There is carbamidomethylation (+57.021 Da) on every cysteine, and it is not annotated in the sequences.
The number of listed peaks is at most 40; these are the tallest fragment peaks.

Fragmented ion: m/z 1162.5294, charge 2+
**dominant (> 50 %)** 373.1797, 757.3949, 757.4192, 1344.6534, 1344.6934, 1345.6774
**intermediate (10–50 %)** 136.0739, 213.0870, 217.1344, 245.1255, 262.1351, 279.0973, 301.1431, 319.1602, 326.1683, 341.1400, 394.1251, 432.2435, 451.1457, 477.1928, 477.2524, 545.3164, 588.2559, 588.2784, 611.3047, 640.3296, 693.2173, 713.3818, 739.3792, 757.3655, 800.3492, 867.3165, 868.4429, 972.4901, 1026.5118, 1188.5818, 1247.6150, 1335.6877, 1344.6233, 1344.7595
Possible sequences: {"EMYDDGVGLPFQSQPDLIGDK": 0.90}
Molecular formula: C102H154N24O36S; Error: -10.1 ppm; Share of listed intensity explained: 41%; From protein: Protein O-GlcNAcase (OGA, O60502); Location: 734-754; Measured neutral mass: 2323.044 Da; Residues the ladder does not order: E1-G8, F11-Q12, S13-Q14, P15-L17, D20-K21
Peak annotations:
- y7, 757.4192
- y12, 1344.6934
- y3, 319.1602
- int. PDL, 326.1683
- b6-H2O, 693.2173
- int. YDD, 394.1251
- b8, 867.3165
- y4, 432.2435
- y9, 972.4901
- Y immonium, 136.0739
- y8-NH3, 868.4429
- int. PDLIGD, 611.3047
- y2, 262.1351
- y11, 1247.6150
- int. YDDG, 451.1457
- int. PFQSQ, 588.2784

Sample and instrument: Species sampled: Homo sapiens. Sample details: material: induced pluripotent stem cells; strain: 32R1-P32. The digest was prepared with trypsin. The experiment used TripleTOF 5600 as its mass spectrometer.